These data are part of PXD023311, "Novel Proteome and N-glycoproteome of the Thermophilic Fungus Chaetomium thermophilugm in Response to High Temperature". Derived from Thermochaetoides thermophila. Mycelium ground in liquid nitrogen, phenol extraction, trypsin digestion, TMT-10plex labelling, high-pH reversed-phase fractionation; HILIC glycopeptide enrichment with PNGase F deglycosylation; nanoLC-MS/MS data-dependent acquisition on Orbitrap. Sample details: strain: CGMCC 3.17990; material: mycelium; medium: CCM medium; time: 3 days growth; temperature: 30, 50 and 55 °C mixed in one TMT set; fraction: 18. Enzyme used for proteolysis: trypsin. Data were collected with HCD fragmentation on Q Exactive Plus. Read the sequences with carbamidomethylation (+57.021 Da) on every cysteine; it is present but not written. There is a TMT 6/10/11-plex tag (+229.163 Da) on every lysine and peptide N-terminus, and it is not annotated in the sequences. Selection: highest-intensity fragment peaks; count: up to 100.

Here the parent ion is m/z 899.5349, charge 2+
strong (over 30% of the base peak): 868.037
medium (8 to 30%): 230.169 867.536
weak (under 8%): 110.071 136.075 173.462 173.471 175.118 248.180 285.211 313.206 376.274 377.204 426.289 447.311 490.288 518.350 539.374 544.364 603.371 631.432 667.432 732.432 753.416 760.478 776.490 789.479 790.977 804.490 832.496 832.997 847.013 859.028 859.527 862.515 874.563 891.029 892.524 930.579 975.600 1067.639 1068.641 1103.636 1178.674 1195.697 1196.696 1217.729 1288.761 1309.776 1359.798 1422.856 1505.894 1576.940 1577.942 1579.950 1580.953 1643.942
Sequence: M(+15.99)LIQHGLELAAK (99%)
Modified residues: oxidation on M1; Formula: C75[13C]8H142N18[15N]2O21S; Theoretical neutral mass: 1797.0588 Da; Precursor mass error: -2.0 ppm; Cleavages seen: 10 of 11; Order not shown by the fragments: G6-L7
Fragment assignments:
imm H 110.071
cleaved tag 230.169
y(1) 376.274
b(1) 377.204
b(2)-CH4SO 426.289
y(2) 447.311
b(2) 490.288
y(3) 518.350
b(3)-CH4SO 539.374
b(3) 603.371
y(4) 631.432
b(4)-CH4SO 667.432
y(5) 760.478
b(5)-CH4SO 804.490
precursor-CH4SO 2+ 867.536
precursor-NH3 2+ 891.029
y(7) 930.579
y(8) 1067.639
b(8)-CH4SO 1103.636
y(9)-NH3 1178.674
y(9) 1195.697